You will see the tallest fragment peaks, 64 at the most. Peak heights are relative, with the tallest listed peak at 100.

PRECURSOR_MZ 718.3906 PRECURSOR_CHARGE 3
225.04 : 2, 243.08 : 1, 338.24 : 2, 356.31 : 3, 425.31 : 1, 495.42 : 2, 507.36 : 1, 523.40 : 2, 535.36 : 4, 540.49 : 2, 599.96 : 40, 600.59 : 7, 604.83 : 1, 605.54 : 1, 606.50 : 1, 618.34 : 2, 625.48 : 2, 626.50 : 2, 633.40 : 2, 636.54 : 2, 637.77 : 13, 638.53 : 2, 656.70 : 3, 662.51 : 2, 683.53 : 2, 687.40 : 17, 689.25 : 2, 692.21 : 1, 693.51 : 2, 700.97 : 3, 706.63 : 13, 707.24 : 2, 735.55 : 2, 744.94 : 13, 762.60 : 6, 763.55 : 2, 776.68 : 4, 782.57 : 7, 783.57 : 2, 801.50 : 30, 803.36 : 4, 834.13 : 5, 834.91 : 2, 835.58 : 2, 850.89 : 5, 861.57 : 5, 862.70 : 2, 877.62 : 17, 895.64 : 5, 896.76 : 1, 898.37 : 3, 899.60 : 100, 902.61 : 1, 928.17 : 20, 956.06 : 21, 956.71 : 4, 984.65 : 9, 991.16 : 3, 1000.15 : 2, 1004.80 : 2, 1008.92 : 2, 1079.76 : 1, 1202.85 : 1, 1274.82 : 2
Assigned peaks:
735.55 y6
687.40 y12(2+)
744.94 y13(2+)
801.50 y14(2+)
850.89 y15(2+)
899.60 y16(2+)
599.96 y16(3+)
956.06 y17(2+)
356.31 b3
225.04 b2-H2O
338.24 b3-H2O
535.36 b5-NH3
861.57 b8-H2O
700.97 b13-H2O(2+)
991.16 b18-H2O(2+)
637.77 y11(2+) or y17(3+)
862.70 b8-H2O+i
Candidate peptides: {"QNLPVLDVPEDVVEEGVR(+10)K(+8)": "firm, 99%"}
Formula: C81[13C]12H155N19[15N]6O32
Calculated mass: 2152.1495 Da
Precursor mass error: +0.2 ppm
Source protein: Transketolase (tkt, P66962)
Protein positions: 520-538
Observed mass: 2152.150 Da
Residues the ladder does not order: Q1-N2, V8-V13, E14-K19

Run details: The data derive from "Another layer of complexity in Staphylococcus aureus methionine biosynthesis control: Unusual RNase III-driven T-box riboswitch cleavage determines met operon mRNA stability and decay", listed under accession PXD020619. The sample was taken from Staphylococcus aureus subsp. aureus str. Newman. The digesting enzyme was trypsin. Ion dissociation was performed by CID. Fragments were measured at unit resolution, so match them within 0.5 m/z.